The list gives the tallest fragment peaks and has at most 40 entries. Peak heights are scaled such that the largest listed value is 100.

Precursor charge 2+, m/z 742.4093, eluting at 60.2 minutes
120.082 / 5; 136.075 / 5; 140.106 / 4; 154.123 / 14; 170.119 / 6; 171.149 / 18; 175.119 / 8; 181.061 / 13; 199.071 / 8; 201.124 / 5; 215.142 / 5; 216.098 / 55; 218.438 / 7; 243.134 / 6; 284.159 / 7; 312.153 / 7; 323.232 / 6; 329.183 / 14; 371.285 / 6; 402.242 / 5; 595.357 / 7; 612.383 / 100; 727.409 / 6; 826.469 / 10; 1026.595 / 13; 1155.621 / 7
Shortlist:
  SQLESLVDPLINR: secure, 99%
Monoisotopic mass: 1482.8042 Da; Cleavages seen: 8 of 12; Precursor neutral mass: 1482.804 Da; Order not shown by the fragments: S1-Q2, S5-L6, P9-L10, I11-N12
Explained peaks: y1+ at 175.119 | b2-NH3+ at 199.071 | SL internal at 201.124 | b2+ at 216.098 | LE internal at 243.134 | b3-NH3+ at 312.153 | b3+ at 329.183 | y3+ at 402.242 | y5-NH3+ at 595.357 | y5+ at 612.383 | y6+ at 727.409 | y7+ at 826.469 | y9+ at 1026.595

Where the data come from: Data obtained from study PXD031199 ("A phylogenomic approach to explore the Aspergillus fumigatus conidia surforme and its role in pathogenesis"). Sample conditions: material: conidial surface peptides (trypsin shaving); medium: potato dextrose agar. The protein sample was treated with trypsin for digestion. Acquisition was done on Q Exactive HF.